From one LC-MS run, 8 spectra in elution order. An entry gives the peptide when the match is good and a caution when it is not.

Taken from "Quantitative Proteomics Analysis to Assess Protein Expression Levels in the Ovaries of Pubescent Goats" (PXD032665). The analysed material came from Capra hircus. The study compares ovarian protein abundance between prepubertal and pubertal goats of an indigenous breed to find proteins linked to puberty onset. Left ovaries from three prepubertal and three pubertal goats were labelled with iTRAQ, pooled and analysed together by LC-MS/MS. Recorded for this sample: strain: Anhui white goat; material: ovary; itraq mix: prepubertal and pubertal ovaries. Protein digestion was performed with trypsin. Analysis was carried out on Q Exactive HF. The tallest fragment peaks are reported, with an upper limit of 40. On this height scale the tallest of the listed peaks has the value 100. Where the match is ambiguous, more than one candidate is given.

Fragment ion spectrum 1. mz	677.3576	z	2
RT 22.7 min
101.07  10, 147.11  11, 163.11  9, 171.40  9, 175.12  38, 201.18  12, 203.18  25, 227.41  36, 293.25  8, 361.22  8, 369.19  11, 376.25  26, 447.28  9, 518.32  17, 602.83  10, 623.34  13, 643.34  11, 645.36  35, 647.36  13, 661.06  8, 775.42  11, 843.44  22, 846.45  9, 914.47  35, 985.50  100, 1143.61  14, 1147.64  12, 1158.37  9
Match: [+304.2054]-AAAEQAM[+15.9949]SVR
Probability: 0.95
Mods: an iTRAQ 8-plex tag on the N-terminus and oxidation on M7; Monoisotopic mass: 1352.7025 Da
Annotation: [(101.07, "Q immonium"), (175.12, "y1"), (361.22, "y3"), (376.25, "b1"), (447.28, "b2"), (518.32, "b3"), (645.36, "parent-CH4SO++"), (647.36, "b4"), (775.42, "b5"), (846.45, "b6"), (914.47, "y9-CH4SO")]

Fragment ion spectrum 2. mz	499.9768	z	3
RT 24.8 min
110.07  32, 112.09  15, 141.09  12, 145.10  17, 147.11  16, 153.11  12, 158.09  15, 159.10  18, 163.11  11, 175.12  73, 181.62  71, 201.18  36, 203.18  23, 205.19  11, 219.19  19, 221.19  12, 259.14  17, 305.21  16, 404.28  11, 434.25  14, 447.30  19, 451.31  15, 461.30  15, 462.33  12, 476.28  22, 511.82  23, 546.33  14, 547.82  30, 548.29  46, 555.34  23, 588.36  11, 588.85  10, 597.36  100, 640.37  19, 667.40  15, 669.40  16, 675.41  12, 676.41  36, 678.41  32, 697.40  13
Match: not identified

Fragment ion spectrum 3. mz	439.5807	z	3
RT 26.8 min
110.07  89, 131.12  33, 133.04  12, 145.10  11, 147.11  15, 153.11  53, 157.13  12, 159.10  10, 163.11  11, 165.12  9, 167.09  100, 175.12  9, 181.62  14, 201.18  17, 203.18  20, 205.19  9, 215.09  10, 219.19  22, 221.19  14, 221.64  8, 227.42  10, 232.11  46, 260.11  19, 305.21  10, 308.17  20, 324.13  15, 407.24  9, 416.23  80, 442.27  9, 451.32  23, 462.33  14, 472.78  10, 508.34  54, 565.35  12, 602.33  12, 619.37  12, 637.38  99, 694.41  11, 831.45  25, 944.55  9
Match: none found

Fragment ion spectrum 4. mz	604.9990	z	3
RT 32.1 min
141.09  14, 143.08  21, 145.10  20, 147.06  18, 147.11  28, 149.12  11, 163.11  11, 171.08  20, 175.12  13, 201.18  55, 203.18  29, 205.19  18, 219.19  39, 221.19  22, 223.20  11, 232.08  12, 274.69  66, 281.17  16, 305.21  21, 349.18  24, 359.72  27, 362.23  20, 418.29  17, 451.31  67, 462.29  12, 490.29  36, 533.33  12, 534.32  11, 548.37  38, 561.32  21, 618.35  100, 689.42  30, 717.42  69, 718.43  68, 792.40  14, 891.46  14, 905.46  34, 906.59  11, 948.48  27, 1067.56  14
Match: no confident match

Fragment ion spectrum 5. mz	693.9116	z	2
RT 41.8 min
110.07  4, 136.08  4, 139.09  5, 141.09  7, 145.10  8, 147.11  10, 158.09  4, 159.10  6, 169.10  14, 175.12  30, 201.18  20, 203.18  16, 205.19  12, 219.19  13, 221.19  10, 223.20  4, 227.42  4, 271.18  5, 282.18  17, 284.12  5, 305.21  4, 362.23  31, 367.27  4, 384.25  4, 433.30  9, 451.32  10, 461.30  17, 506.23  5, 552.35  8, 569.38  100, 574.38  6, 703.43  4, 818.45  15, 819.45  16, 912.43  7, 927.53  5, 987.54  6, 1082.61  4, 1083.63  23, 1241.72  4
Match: [+304.2054]-GVIEDPALIR
Probability: 0.85
Mods: an iTRAQ 8-plex tag on the N-terminus; Monoisotopic mass: 1385.8185 Da
Annotation: [(158.09, "y1-NH3"), (169.10, "int(PA)"), (175.12, "y1"), (271.18, "y2-NH3"), (282.18, "int(PAL)"), (284.12, "int(DPA)"), (305.21, "whole tag"), (362.23, "b1"), (384.25, "y3-NH3"), (433.30, "a2"), (461.30, "b2"), (552.35, "y5-NH3"), (569.38, "y5"), (574.38, "b3"), (703.43, "b4"), (818.45, "b5")]

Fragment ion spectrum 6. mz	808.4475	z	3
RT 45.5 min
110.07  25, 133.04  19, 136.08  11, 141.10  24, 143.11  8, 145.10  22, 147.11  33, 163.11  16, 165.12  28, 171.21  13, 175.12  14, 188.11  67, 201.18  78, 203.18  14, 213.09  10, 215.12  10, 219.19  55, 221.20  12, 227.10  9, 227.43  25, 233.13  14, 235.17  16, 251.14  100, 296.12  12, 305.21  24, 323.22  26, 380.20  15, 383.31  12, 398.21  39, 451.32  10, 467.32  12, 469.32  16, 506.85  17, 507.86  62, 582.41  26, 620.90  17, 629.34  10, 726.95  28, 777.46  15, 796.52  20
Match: unknown

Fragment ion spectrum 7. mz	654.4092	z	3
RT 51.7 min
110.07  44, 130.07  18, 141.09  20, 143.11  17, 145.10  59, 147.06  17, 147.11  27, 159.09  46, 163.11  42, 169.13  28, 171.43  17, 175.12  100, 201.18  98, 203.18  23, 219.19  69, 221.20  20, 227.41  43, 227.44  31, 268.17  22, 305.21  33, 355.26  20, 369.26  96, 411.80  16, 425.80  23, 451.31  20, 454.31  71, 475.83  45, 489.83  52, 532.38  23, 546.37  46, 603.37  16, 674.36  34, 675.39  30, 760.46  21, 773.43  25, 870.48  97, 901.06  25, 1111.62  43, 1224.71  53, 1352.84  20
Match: [+304.2054]-K[+304.2054]LGALPVAWLER
Probability: 0.99
Mods: an iTRAQ 8-plex tag on the N-terminus and an iTRAQ 8-plex tag on K1; Monoisotopic mass: 1960.2083 Da
Annotation: [(159.09, "W immonium"), (175.12, "y1"), (268.17, "int(PVA)"), (305.21, "whole tag"), (369.26, "b1++"), (425.80, "b2++"), (454.31, "b3++"), (489.83, "b4++"), (546.37, "b5++"), (674.36, "y5"), (773.43, "y6"), (870.48, "y7"), (1111.62, "y10"), (1224.71, "y11")]

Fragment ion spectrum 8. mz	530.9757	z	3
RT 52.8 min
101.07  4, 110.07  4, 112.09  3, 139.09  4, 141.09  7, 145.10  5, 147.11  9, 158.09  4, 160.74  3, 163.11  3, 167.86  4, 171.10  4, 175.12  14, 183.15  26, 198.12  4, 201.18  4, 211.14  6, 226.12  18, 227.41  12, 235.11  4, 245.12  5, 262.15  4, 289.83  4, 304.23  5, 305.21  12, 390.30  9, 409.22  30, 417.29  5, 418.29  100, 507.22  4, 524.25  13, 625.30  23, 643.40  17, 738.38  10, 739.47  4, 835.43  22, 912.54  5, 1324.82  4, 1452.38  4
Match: not identified